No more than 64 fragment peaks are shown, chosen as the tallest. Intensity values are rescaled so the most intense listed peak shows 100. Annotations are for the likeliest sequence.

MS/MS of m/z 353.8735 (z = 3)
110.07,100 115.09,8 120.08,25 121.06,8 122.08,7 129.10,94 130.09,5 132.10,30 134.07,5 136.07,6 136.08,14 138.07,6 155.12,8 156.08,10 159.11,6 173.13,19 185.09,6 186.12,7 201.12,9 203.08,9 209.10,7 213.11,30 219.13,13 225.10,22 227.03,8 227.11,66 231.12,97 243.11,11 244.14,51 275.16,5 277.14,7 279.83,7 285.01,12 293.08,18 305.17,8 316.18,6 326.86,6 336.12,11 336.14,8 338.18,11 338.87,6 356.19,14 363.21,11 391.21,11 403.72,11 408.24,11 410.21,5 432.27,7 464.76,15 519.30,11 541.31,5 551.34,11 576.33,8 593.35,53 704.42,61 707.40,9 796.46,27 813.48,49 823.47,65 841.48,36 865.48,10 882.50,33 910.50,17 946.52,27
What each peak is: 132.10 -> y1 +L | 219.13 -> y2 +S | 356.19 -> y3 +H | 541.31 -> y5 +GK | 244.14 -> b2 +SR | 391.21 -> b3 +F | 519.30 -> b4 +K | 576.33 -> b5 +G | 704.42 -> b6 +K | 841.48 -> b7 +H | 464.76 -> b8^2 +S | 201.12 -> y2-H2O | 338.18 -> y3-H2O | 227.11 -> b2-NH3 | 823.47 -> b7-H2O | 910.50 -> b8-H2O | 363.21 -> a3 | 813.48 -> a7 | 186.12 -> internal-KG | 225.10 -> internal-HS | 410.21 -> internal-GKHS | 432.27 -> internal-RFK | 110.07 -> imm. H | 120.08 -> imm. F
Possible sequences:
1) SRFKGKHSL (very strong, 99%)
Elemental formula: C47H78N16O12
Theoretical neutral mass: 1058.5985 Da
Mass error: +0.1 ppm
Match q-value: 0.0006
From protein: CD2 antigen cytoplasmic tail-binding protein 2 (CD2BP2, O95400)
Residues: 39-47

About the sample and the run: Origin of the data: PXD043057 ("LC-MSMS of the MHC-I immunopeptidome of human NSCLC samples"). The sample analysed here came from Homo sapiens. Conditions of this sample: material: lung tumor tissue; clinical group: non-small cell lung carcinoma; extract: MHC class I immunoprecipitation (W6/32), eluted peptides. Protease treatment was omitted before the peptides were measured. The instrument in this experiment was orbitrap.